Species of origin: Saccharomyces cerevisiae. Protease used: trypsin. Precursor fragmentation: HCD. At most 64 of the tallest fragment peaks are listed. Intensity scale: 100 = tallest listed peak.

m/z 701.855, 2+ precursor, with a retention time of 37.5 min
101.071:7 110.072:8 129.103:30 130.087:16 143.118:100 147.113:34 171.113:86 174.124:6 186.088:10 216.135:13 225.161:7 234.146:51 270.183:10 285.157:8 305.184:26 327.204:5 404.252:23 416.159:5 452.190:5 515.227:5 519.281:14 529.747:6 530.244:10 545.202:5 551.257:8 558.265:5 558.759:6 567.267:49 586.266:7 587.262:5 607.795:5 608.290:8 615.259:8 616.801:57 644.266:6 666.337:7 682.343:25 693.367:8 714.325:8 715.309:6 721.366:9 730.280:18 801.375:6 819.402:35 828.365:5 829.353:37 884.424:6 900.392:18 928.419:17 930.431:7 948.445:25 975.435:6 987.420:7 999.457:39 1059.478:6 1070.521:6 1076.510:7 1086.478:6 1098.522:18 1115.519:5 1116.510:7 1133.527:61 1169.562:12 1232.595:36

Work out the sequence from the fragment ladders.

A precursor at m/z 701.855 with charge 2+ means a neutral mass of 1401.695 Da.

y ions in order from the C-terminus, measured from water plus a proton (19.018):
y1 147.113: +128.095 = K
y2 234.146: +87.033 = S
y3 305.184: +71.038 = A
y4 404.252: +99.068 = V
y5 519.281: +115.029 = D
y6 682.343: +163.062 = Y
y7 819.402: +137.059 = H
y8 948.445: +129.043 = E
y9 1076.510: +128.065 = Q
y10 1133.527: +57.017 = G
y11 1232.595: +99.068 = V
What remains between the final y ion and the whole peptide (MH+)? 170.11 = a mass that would fit A + V, or G + L/I

Start at 1.007 (a proton) and follow the b series from the N-terminus:
b2 171.113: +170.106 = a mass that would fit A + V, or G + L/I
b3 270.183: +99.070 = V
b4 327.204: +57.021 = G
b? 721.366: +394.162 = an unresolved gap
b? 884.424: +163.058 = Y
b? 999.457: +115.033 = D
b? 1098.522: +99.065 = V
b? 1169.562: +71.040 = A
Gap from the last b ion to MH+ - H2O: 215.13 = a mass that would fit K + S

Sequence with mass gaps: [170.106]VGQEHYDVASK.

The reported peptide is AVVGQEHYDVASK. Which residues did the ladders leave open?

- AV: calculated 170.106, observed 170.106
The peptide's calculated mass is 1401.689 Da.

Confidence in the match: 99%
Matched peaks: y1 at 147.11 | y2 at 234.15 | y3 at 305.18 | y4 at 404.25 | y5 at 519.28 | y6 at 682.34 | y7 at 819.40 | y8 at 948.45 | y9 at 1076.51 | y10 at 1133.53 | y10++ at 567.27 | y11 at 1232.60 | y11++ at 616.80 | y12++ at 666.34 | b2 at 171.11 | b3 at 270.18 | b4 at 327.20 | b7 at 721.37 | b8 at 884.42 | b9 at 999.46 | b10 at 1098.52 | b11 at 1169.56 | y1-H2O at 129.10 | y1-NH3 at 130.09 | y2-H2O at 216.14 | y8-H2O at 930.43 | y9-NH3 at 1059.48 | y9-H2O++ at 529.75 | y9-NH3++ at 530.24 | y10-H2O at 1115.52 | y10-NH3 at 1116.51 | y10-H2O++ at 558.27 | y10-NH3++ at 558.76 | y11-H2O++ at 607.80 | y11-NH3++ at 608.29 | a2 at 143.12 | a7 at 693.37 | internal-GQ at 186.09 | internal-VGQ at 285.16 | internal-HYD at 416.16 | internal-GQEH at 452.19 | internal-HYDV at 515.23 | internal-EHYD at 545.20 | immonium Q at 101.07 | immonium H at 110.07